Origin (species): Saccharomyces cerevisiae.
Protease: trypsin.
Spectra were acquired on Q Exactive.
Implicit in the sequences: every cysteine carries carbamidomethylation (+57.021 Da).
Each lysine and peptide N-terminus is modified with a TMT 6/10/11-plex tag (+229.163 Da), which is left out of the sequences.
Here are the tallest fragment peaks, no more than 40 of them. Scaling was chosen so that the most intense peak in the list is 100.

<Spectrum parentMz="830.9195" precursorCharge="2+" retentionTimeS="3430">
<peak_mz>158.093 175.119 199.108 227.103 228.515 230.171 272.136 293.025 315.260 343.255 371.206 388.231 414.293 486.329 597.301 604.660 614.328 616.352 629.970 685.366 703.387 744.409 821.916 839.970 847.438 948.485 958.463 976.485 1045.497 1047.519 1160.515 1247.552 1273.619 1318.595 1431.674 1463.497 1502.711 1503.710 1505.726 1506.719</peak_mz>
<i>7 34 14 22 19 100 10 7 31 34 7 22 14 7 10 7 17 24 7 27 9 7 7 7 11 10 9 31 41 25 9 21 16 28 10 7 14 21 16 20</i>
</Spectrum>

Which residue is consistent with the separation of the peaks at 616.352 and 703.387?
Between the peaks lies a gap of 87.035, matching serine (S), for which the residue mass is 87.032.

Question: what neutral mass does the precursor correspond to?
It is 1659.824 Da, since (m/z − 1.00728) × 2 gives that value.

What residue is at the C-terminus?
Arginine, written R.

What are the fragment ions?
  175.119 y1 +R
  388.231 y3 +VN
  614.328 y5 +PE
  685.366 y6 +A
  958.463 y9 +SGE
  1045.497 y10 +S
  1160.515 y11 +D
  1247.552 y12 +S
  1318.595 y13 +A
  343.255 b1 +I
  414.293 b2 +A
  616.352 b4 +SD
  703.387 b5 +S
  847.438 b7 +SG
  976.485 b8 +E
  1047.519 b9 +A
  1273.619 b11 +PE
  158.093 y1-NH3
  272.136 y2-NH3
  371.206 y3-NH3
  597.301 y5-NH3
  315.260 a1
  948.485 a8
  821.916 parent-H2O++
  199.108 internal-PE-CO
  227.103 internal-PE
  230.171 intact tag

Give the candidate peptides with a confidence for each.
{"IASDSSGEAPEVNR": "99%"}

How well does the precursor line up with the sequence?
Referenced to the computed m/z of 830.9206, the error is -1.3 ppm.

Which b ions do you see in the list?
b1, b2, b4, b5, b7, b8, b9 and b11.